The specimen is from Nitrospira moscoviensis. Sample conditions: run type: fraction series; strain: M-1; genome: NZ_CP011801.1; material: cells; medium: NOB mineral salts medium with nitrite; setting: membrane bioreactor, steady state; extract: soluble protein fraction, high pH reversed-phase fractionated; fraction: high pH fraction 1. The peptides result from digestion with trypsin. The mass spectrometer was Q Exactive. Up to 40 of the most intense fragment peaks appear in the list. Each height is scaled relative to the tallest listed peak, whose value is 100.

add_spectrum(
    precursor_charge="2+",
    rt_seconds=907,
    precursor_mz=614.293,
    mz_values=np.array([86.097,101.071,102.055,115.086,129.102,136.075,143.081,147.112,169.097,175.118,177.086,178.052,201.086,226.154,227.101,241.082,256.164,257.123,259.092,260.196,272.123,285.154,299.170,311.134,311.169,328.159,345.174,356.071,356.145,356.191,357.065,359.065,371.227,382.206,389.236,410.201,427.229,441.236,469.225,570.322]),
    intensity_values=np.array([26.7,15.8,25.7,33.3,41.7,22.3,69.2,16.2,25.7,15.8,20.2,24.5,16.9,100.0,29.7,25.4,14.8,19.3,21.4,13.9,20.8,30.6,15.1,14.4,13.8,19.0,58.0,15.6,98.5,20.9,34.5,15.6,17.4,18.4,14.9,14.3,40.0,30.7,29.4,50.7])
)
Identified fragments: {"177.09": "y2", "345.17": "y4", "570.32": "y6", "143.08": "b2", "272.12": "b3", "115.09": "a2", "102.06": "imm. E"}
Rank 1: AAEEEGAPKPASA (favoured)